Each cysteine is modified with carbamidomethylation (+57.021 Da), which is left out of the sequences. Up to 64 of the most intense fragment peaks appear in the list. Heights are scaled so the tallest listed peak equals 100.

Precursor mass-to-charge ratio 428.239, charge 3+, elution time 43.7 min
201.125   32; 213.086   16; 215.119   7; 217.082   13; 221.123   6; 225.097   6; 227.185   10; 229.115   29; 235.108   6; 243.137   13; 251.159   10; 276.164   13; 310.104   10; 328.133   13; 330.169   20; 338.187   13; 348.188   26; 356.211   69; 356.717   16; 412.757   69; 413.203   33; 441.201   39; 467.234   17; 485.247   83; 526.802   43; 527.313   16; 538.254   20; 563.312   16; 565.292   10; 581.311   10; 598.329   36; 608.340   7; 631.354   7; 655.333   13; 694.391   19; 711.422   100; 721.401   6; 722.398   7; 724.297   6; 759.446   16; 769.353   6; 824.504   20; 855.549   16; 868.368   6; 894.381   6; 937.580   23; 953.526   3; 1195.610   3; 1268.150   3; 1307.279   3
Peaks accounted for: 348.188 is y(3) +SNK, 485.247 is y(4) +H, 598.329 is y(5) +I, 711.422 is y(6) +L, 356.211 is y(6)^2, 824.504 is y(7) +I, 412.757 is y(7)^2, 937.580 is y(8) +L, 526.802 is y(9)^2 +D, 467.234 is y(4)-18, 581.311 is y(5)-17, 694.391 is y(6)-17, 213.086 is b(2)-18, 441.201 is b(4)-18, 217.082 is internal TD, 225.097 is internal HS
Candidates: {"ETDLILIHSNK": "99%"}
Modifications: none | Bonds covered: 7 of 10 | Neutral mass: 1281.695 Da | Residues the ladder does not order: E1-T2, S9-K11

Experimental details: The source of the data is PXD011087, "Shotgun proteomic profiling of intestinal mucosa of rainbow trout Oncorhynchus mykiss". The sample material stems from Oncorhynchus mykiss. Rainbow trout were bath-exposed to Yersinia ruckeri biotype 1 (CSF007-82) or biotype 2 (A7959-11), or mock-exposed to sterile broth, and the posterior intestinal mucosa was sampled to profile proteome changes. Pools of three fish form three biological replicates per group; these runs are the information-dependent acquisition runs at 3 days post exposure. Sample conditions: material: posterior intestinal mucosa; treatment: mock exposure (sterile tryptic soya broth); time: 3 days post exposure; extract: FASP tryptic digest. Proteins were cut into peptides with trypsin. Spectra were acquired on TripleTOF 5600.